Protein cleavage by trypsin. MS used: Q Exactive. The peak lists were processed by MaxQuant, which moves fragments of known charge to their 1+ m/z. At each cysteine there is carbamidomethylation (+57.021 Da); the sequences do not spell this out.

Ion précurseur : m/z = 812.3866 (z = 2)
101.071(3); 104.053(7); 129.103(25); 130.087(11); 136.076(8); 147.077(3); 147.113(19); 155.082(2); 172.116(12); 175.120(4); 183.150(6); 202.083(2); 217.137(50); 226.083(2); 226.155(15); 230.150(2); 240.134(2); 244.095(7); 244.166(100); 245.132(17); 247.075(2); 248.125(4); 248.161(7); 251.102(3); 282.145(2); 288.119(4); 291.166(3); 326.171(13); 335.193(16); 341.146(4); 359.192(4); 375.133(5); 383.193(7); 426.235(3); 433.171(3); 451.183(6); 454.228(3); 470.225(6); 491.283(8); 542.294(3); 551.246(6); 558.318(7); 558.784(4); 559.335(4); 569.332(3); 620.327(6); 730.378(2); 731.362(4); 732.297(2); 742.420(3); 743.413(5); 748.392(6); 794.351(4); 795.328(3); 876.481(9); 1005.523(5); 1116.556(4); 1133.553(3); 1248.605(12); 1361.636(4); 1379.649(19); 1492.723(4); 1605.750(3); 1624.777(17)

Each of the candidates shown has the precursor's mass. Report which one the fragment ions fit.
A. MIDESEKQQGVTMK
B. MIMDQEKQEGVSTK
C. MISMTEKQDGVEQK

B, namely MIMDQEKQEGVSTK. Matching b and y ions: 4 for A, 12 for B and 4 for C.

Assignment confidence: 99%
Marked peaks: immonium Q = 101.071 | immonium M = 104.053 | y1-H2O = 129.103 | y1-NH3 = 130.087 | y1 = 147.113 | a2 = 217.137 | y2-H2O = 230.150 | b2 = 245.132 | y2 = 248.161 | y3 = 335.193 | internal-MDQ = 375.133 | y5 = 491.283 | y10-NH3^2+ = 558.784 | y6 = 620.327 | y7-H2O = 730.378 | y7-NH3 = 731.362 | y7 = 748.392 | y8 = 876.481 | y9 = 1005.523 | y10-NH3 = 1116.556 | y11 = 1248.605 | y12-H2O = 1361.636 | y12 = 1379.649 | y13 = 1492.723